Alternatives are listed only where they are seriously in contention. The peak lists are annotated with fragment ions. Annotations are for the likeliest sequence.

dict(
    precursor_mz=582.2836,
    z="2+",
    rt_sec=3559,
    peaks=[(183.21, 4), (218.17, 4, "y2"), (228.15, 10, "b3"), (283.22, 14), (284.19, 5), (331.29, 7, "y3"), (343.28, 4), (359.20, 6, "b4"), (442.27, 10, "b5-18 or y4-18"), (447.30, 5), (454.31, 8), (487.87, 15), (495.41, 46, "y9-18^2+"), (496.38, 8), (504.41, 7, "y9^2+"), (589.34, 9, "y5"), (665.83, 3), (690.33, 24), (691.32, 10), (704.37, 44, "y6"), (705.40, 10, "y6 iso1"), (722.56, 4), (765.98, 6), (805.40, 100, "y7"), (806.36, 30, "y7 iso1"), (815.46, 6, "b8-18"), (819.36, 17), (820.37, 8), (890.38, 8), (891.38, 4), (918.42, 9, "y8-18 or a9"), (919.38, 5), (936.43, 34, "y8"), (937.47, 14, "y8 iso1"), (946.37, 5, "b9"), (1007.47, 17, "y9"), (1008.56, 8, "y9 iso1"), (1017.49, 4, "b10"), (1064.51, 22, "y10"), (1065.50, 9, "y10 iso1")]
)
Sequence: VGAMTDEEIAK
Est. probability: 0.99
Mods: none
Chemical formula: C48H82N12O19S
Backbone bonds with an ion: 9 of 10
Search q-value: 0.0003
Species: Bdellovibrio bacteriovorus

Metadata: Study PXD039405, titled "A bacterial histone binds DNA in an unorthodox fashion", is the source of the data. The sample: organism: Bdellovibrio bacteriovorus; material: cells; extract: sucrose gradient top fraction (soluble cytosolic proteins); method: LTQ Orbitrap Velos, CID, 120 min stepped gradient. The proteins underwent trypsin digestion. The data were collected using CID fragmentation. The fragment scans are low resolution (about ±0.5 m/z).